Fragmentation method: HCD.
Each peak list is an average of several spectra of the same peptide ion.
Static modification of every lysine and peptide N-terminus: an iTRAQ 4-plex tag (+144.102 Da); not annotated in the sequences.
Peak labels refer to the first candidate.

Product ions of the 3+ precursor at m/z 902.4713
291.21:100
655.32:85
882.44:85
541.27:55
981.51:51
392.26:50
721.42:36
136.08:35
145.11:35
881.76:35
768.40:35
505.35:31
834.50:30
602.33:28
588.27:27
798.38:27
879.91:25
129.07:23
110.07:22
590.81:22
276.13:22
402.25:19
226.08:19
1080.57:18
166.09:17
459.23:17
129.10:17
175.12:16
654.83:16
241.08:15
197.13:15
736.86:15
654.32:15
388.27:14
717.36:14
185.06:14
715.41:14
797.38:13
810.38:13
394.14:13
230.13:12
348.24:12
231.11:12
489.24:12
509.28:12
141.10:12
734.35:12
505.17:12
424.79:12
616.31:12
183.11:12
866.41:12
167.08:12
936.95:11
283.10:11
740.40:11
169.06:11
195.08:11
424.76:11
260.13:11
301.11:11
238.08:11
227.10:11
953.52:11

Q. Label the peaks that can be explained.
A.
291.21  y1
392.26  y2
505.35  y3
721.42  y5
834.50  y6
459.23  b3
588.27  b4
734.35  b10 2+
798.38  b11 2+
879.91  b12 2+
136.08  immonium Y
145.11  tag ion

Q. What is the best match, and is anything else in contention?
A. NAEESYNNKEQYILSEITK
Assignment confidence: 99%

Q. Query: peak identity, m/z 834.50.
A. m/z 834.50 is due to y6, that is, the last 6 residues (LSEITK), charge 1+.

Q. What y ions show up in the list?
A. y1, y2, y3, y5 and y6.

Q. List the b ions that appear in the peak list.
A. b3, b4, b10, b11 and b12.